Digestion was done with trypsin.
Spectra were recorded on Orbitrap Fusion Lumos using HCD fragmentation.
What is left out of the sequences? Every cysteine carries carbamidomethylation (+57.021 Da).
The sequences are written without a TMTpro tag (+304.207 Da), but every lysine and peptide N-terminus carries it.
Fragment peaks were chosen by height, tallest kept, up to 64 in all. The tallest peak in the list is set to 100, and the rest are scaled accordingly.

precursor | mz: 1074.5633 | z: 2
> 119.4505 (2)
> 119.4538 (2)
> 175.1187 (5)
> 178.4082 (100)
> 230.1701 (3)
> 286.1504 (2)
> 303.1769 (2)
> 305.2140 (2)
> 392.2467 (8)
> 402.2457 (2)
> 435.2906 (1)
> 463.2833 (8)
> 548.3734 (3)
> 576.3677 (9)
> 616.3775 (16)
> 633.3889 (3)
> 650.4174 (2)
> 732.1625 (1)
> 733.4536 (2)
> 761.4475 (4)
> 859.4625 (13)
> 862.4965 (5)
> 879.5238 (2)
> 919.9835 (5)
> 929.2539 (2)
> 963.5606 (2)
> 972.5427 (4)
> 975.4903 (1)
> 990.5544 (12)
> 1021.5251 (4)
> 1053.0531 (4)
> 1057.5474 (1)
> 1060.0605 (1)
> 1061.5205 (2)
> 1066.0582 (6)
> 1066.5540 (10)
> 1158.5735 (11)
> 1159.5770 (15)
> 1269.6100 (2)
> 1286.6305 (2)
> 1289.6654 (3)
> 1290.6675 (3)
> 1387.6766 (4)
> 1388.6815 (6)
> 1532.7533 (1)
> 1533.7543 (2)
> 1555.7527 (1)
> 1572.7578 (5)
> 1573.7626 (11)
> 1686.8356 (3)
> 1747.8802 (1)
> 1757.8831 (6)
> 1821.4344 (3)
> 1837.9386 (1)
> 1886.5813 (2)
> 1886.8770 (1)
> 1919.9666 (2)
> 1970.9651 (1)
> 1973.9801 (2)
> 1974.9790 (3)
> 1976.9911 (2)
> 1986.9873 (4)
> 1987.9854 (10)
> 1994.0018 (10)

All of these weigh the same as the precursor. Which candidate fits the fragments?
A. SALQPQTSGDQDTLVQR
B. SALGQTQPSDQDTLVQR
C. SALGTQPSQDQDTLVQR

B, SALGQTQPSDQDTLVQR.

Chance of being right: 99%
Marked peaks:
175.1187: y1+
286.1504: y2-NH3+
303.1769: y2+
305.2140: intact tag
392.2467: b1+
402.2457: y3+
435.2906: a2+
463.2833: b2+
548.3734: a3+
576.3677: b3+
616.3775: y5+
633.3889: b4+
733.4536: a5+
761.4475: b5+
859.4625: y7+
862.4965: b6+
972.5427: b7-H2O+
990.5544: b7+
1061.5205: y9+
1066.0582: prec-NH3++
1066.5540: prec-NH3++ 13C
1158.5735: y10+
1159.5770: y10+ 13C
1269.6100: y11-NH3+
1286.6305: y11+
1289.6654: b10+
1290.6675: b10+ 13C
1387.6766: y12+
1532.7533: b12+
1533.7543: b12+ 13C
1572.7578: y14+